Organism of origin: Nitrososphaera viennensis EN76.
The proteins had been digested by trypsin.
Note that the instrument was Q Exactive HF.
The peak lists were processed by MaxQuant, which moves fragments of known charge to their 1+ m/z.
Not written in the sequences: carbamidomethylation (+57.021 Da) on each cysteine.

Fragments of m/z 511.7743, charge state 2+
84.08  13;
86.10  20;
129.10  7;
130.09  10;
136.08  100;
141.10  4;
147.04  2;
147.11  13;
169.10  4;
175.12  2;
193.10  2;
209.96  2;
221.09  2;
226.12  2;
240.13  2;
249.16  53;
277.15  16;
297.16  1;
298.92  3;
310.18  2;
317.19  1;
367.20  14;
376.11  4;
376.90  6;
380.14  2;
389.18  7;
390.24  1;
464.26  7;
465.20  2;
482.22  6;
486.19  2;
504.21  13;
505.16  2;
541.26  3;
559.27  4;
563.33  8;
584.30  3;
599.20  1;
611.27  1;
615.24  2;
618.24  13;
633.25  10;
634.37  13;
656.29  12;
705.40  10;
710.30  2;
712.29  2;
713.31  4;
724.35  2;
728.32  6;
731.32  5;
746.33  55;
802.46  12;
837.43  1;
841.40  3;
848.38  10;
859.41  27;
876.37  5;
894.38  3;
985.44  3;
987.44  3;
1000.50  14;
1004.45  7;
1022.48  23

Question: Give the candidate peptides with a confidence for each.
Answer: YGPAAVFAAR
Certainty: 99%

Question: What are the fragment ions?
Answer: y1 = 175.12 | y3 = 317.19 | y4 = 464.26 | y5 = 563.33 | y6 = 634.37 | y7 = 705.40 | y8 = 802.46 | b2 = 221.09 | b4 = 389.18 | a2 = 193.10 | internal GPA = 226.12 | internal PAA = 240.13 | internal GPAA = 297.16 | imm(Y) = 136.08